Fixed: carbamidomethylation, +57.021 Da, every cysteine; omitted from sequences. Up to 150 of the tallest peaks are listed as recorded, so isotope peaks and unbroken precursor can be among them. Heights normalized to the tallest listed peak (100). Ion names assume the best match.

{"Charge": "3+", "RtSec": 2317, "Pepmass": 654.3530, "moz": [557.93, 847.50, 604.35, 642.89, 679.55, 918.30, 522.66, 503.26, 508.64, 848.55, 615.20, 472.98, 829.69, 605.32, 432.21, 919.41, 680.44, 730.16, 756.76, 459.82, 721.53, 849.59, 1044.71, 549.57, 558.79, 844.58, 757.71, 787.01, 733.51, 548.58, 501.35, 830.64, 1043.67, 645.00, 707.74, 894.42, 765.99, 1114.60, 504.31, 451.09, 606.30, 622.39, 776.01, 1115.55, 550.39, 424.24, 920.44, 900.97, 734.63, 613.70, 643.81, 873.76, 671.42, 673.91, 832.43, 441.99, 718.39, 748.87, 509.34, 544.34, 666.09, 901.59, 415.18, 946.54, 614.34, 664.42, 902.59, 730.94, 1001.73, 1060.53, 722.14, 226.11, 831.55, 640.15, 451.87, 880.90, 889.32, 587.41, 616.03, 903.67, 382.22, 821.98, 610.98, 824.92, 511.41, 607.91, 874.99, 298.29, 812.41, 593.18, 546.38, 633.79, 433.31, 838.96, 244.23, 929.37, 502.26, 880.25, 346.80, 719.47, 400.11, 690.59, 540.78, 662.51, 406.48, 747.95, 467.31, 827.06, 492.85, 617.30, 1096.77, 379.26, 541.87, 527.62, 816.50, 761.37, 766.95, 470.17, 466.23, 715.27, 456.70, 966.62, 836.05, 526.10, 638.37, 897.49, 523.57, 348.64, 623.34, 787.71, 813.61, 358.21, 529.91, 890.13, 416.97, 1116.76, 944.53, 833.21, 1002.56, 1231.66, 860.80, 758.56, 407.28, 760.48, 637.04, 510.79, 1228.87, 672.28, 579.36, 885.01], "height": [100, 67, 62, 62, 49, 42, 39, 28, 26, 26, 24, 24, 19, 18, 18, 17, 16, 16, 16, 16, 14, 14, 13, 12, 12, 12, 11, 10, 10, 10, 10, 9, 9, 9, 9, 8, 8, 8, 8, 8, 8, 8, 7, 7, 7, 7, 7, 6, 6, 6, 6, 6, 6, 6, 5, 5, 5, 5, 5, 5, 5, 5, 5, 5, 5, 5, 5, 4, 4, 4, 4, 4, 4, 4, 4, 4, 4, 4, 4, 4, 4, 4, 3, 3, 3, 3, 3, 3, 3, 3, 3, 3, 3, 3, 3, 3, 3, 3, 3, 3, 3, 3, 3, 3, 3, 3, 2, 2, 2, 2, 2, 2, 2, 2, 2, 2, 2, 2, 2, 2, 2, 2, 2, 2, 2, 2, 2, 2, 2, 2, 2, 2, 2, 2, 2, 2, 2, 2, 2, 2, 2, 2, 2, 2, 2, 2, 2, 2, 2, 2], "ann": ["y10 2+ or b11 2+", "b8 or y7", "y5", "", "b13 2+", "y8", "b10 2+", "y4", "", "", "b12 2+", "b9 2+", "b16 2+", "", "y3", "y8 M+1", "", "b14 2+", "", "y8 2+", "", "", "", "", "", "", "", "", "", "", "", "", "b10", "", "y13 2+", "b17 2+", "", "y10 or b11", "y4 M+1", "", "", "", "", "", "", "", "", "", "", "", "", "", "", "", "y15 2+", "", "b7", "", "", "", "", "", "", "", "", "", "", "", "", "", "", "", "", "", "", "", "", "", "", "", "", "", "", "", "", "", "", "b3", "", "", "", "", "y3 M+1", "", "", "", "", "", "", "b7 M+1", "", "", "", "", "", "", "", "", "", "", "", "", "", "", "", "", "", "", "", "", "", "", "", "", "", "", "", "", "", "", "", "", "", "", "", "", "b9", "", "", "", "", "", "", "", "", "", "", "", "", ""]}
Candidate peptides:
1) LALLHGLEPVANETAQER | 99%
Chemical formula: C85H141N25O28
Precursor error: -0.3 ppm
Intensity explained: 46%
Source protein: Uncharacterized protein (30M24.380, Q586P5)
Observed mass: 1960.037 Da
Stretches of unproven order: L1-L3, L4-H5, G6-L7, E8-P9, A11-N12

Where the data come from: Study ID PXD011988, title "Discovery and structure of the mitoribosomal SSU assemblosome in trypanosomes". The sample material stems from Trypanosoma brucei brucei TREU927. Recorded for this sample: strain: TREU927; material: affinity-purified mitoribosomal small subunit assembly intermediate. Peptides were produced with trypsin as the protease. Spectrometer: LTQ Orbitrap Elite. Fragment masses are of low resolution, good to about 0.5 m/z.